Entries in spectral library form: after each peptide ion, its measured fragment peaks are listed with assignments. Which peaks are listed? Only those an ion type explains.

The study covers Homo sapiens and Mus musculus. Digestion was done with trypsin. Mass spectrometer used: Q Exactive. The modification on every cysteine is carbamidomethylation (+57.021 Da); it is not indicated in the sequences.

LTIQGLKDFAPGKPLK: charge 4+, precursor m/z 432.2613
101.071 17 immonium Q
120.081 27 immonium F
129.102 63 y1-H2O
130.086 10 y1-NH3
143.117 30 internal-GL-CO
147.112 24 y1
171.112 14 internal-GL
183.149 6 internal-PL-CO
186.123 7 internal-GK
187.144 100 a2
197.128 9 b2-H2O
211.143 10 internal-PL
215.138 22 b2
235.107 5 internal-DF-CO
242.149 10 internal-IQ
242.186 3 y2-H2O
260.196 9 y2
263.102 4 internal-DF
283.175 19 internal-PGK
299.170 7 internal-IQG
320.212 30 y6²⁺
339.237 5 y3-H2O
357.248 43 y3
414.233 12 internal-GLKD
462.232 7 internal-KDFA
493.312 9 internal-PGKPL
542.367 11 y5
550.826 4 y10²⁺
598.357 8 y11-H2O²⁺
635.877 7 y12²⁺
636.379 7 y12²⁺ 13C
639.417 58 y6
690.901 8 y13-H2O²⁺
691.398 22 y13-NH3²⁺
699.908 8 y13²⁺
710.453 6 y7
857.527 5 y8
972.551 9 y9
Estimated confidence: 99%

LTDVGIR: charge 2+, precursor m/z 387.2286
112.087 2 immonium R-NH3
143.117 8 internal-GI-CO
158.092 7 y1-NH3
171.113 3 internal-GI
175.119 25 y1
187.107 11 internal-DV-CO
187.144 52 a2
189.087 7 internal-TD-CO
197.128 7 b2-H2O
215.103 3 internal-DV
215.138 20 b2
217.080 5 internal-TD
271.176 3 y2-NH3
272.124 5 internal-DVG
312.153 7 b3-H2O
328.196 8 y3-NH3
330.166 5 b3
345.223 32 y3
373.169 1 internal-TDVG
427.263 4 y4-NH3
444.291 83 y4
542.291 5 y5-NH3
559.318 100 y5
642.354 5 y6-H2O
660.365 72 y6
Estimated confidence: 99%

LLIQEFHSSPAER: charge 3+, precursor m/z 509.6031
101.071 8 immonium Q
102.055 7 immonium E
110.071 22 immonium H
120.081 15 immonium F
173.092 11 internal-AE-CO
175.119 28 y1
183.076 7 internal-AE-H2O
199.180 100 a2
201.087 9 internal-AE
227.174 34 b2
240.097 4 internal-QE-H2O
242.149 17 internal-IQ
258.107 10 internal-QE
285.134 4 internal-FH
371.192 11 internal-IQE
383.185 5 y7-H2O²⁺
392.190 17 y7²⁺
414.175 4 internal-EFH
465.723 5 y8²⁺
472.251 16 y4
521.241 9 y9-H2O²⁺
530.241 7 y9²⁺
559.282 13 y5
585.268 17 y10-H2O²⁺
585.765 33 y10-NH3²⁺
594.273 11 y10²⁺
642.307 4 y11-NH3²⁺
646.313 43 y6
650.816 31 y11²⁺
783.372 29 y7
930.439 17 y8
1059.489 17 y9
Estimated confidence: 99%

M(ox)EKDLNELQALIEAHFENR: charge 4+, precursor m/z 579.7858
101.071 44 immonium Q
102.055 77 immonium E
110.071 41 immonium H
120.081 95 immonium F
157.133 31 internal-AL-CO
172.107 22 internal-QA-CO
175.119 38 y1
185.128 31 internal-AL
199.180 38 internal-LI-CO
200.103 22 internal-QA
215.139 16 internal-EL-CO
227.174 25 internal-LI
242.149 25 internal-LQ
243.132 23 internal-EL
283.143 19 y4²⁺
289.161 45 y2
313.187 42 internal-LQA
351.666 32 y5²⁺
365.657 18 b6-NH3²⁺
387.188 25 y6²⁺
418.203 26 y3
430.177 16 b7-NH3²⁺
438.690 37 b7²⁺
442.702 16 y7-H2O²⁺
451.707 28 y7²⁺
508.251 61 y8²⁺
564.795 36 y9²⁺
565.271 88 y4
600.308 70 y10²⁺
633.288 16 b5
655.333 40 y11-H2O²⁺
655.830 72 y11-NH3²⁺
664.342 23 y11²⁺
702.332 65 y5
747.332 31 b6
773.367 82 y6
859.353 14 b7-NH3
876.374 60 b7
902.408 100 y7
1015.489 52 y8
1128.572 26 y9
Estimated confidence: 99%